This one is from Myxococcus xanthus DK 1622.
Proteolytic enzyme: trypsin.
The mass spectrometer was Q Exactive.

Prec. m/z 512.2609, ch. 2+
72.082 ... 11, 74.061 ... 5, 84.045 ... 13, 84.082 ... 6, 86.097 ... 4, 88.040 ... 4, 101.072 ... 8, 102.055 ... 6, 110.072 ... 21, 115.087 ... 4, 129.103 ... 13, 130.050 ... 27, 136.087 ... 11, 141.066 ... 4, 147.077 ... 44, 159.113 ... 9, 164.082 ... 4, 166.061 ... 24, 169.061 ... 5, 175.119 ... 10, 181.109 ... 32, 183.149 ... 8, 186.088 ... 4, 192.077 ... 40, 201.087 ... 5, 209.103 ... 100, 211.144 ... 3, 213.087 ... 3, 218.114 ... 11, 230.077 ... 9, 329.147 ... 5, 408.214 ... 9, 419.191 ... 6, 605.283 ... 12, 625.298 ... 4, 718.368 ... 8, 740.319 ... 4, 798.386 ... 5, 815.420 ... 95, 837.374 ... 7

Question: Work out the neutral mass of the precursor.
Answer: Neutral mass: 1022.507 Da; formula: (m/z − 1.00728) × 2.

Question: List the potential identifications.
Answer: {"AHPLGQNMR": "99%"}

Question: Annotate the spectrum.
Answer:
84.045  immonium Q-NH3
86.097  immonium L/I
101.072  immonium Q
110.072  immonium H
175.119  y1+
181.109  a2+
183.149  internal-PL-CO
186.088  internal-GQ
209.103  b2+
211.144  internal-PL
408.214  y7++
605.283  y5+
718.368  b7+
798.386  y7-NH3+
815.420  y7+

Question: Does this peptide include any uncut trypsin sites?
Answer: There are none.